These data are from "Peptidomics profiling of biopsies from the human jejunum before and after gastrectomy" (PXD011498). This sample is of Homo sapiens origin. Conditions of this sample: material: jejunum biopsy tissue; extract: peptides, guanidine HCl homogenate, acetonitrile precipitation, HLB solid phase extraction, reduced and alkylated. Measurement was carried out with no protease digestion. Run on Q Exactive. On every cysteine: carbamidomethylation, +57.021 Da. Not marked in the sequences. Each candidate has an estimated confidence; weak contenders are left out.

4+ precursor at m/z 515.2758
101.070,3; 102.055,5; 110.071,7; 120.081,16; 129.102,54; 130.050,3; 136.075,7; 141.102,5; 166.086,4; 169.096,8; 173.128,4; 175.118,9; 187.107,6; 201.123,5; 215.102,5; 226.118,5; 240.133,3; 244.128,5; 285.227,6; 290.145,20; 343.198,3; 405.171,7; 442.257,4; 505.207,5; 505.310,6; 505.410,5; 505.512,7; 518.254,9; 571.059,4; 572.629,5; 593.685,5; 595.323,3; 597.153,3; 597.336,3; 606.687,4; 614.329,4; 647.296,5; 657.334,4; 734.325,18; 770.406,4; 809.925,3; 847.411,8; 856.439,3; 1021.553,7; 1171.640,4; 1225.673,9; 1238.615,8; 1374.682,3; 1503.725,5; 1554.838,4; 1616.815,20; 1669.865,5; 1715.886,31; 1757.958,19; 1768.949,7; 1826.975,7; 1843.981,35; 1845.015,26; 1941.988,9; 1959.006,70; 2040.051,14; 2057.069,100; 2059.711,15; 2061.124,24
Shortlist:
1. VDKVLERDQKLSELDDR - 0.99
Modifications: none
Mass error: -0.6 ppm
Intensity explained: 42%
Bonds covered: 13 of 16
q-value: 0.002
Precursor neutral mass: 2057.074 Da
Residues the ladder does not order: R7-K10
Peak labels: 1959.01: y16, 1843.98: y15, 1715.89: y14, 1616.82: y13, 290.15: y2, 734.33: y6, 518.25: y4, 175.12: y1, 1941.99: y16-NH3, 847.41: y7, 1768.95: b15, 405.17: y3, 187.11: a2, 102.06: E immonium, 572.63: y14^3+, 1503.73: y12, 647.30: y5, 201.12: internal LS, 244.13: internal DK, 215.10: b2, 173.13: internal LS-CO, 343.20: b3, 101.07: Q immonium, 1374.68: y11, 597.34: b10-H2O^2+